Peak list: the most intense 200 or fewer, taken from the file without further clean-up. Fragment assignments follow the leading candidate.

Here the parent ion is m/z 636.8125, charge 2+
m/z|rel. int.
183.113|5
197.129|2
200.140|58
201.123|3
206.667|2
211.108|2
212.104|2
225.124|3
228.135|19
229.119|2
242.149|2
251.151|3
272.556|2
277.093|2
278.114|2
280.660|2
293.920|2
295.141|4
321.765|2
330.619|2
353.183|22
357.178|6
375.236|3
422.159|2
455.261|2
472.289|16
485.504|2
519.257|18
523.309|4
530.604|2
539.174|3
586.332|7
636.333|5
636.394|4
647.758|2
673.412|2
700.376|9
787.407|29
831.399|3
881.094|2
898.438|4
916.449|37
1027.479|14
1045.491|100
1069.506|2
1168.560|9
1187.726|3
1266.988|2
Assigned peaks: 183.113 int. SL-H2O, 200.140 a2, 201.123 int. SL, 211.108 b2-NH3, 212.104 int. NP, 228.135 b2, 357.178 b3, 375.236 y3, 455.261 y4-NH3, 472.289 y4, 586.332 y5, 700.376 y6, 787.407 y7, 898.438 y8-H2O, 916.449 y8, 1027.479 y9-H2O, 1045.491 y9
Potential peptides: {"NIEESNNPSLR": "99%"}
Formula: C51H85N17O21; Error: -0.1 ppm; Backbone bonds with an ion: 7 of 10; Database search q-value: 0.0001; Source protein: Transcription initiation factor TFIID subunit 2 (TAF2, P23255); Protein positions: 331-341; Organism: Saccharomyces cerevisiae; Observed mass: 1271.610 Da

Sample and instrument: Sample source (organism): Saccharomyces cerevisiae. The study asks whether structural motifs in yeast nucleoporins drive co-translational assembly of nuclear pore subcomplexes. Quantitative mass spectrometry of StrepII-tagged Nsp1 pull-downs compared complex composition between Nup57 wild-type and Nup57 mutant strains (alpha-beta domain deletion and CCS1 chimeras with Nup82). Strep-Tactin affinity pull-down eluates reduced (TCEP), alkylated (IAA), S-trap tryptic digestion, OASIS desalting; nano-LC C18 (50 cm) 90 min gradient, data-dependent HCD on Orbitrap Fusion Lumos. The sample: material: affinity pull-down eluate. The enzyme used for digestion was trypsin. Instrument | Orbitrap Fusion Lumos. The software merged each recognised isotope cluster into one peak at charge 1.